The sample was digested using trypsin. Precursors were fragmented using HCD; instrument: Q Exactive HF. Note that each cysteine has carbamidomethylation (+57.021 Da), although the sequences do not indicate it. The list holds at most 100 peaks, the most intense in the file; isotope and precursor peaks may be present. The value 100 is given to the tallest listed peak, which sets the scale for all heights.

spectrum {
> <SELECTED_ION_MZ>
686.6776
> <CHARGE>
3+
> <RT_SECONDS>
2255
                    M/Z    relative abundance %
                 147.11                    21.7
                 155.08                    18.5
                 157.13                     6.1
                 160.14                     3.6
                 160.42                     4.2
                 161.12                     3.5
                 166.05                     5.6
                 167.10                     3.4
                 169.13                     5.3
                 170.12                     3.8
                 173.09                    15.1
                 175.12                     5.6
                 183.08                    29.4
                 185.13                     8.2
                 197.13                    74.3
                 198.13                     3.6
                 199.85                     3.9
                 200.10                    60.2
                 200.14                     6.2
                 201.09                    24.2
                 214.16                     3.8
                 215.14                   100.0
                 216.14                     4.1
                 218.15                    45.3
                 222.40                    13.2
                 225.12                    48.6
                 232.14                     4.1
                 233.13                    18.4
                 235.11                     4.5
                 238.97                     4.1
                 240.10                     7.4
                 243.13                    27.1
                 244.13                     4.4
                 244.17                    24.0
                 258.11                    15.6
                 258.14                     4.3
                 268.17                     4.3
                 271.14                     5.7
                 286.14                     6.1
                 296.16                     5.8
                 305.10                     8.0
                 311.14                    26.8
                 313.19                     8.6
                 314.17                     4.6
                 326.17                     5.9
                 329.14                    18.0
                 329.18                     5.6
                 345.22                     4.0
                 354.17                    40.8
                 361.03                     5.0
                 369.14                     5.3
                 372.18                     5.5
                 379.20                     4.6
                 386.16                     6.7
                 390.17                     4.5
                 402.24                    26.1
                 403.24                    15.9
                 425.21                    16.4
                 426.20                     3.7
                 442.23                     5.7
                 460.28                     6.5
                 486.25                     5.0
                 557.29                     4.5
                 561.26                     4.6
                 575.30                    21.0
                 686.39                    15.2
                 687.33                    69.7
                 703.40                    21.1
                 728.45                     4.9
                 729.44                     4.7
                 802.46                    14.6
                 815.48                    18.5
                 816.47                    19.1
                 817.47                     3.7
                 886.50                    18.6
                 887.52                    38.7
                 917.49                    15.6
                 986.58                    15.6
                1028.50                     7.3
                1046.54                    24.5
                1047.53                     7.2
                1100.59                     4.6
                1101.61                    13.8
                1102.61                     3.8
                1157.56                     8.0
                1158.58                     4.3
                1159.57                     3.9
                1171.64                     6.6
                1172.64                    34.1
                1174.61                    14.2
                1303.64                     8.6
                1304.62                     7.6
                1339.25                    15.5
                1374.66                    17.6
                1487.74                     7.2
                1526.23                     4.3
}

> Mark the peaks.
y1 147.11
y2 218.15
y4 460.28
y5 575.30
y6 703.40
y7 802.46
y8 917.49
y9 1046.54
y10 1174.61
y11 1303.64
y12 1374.66
b2 243.13
b3 372.18
y2-H2O 200.14
y3-H2O 329.18
y5-H2O 557.29
y10-NH3 1157.56
b2-H2O 225.12
b3-H2O 354.17
b4-H2O 425.21
a2 215.14
EAQ-H2O internal 311.14
AQL internal 313.19
EAQ internal 329.14
LEAQ internal 442.23
a2 isotope 216.14

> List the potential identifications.
- ELEAQLAEQEDVKDLEAK, 99%

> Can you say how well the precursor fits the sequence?
We calculate m/z 686.6794, so the error is -2.7 ppm.

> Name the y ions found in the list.
y1, y2, y4, y5, y6, y7, y8, y9, y10, y11 and y12.

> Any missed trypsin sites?
Missed sites: 1, after K13.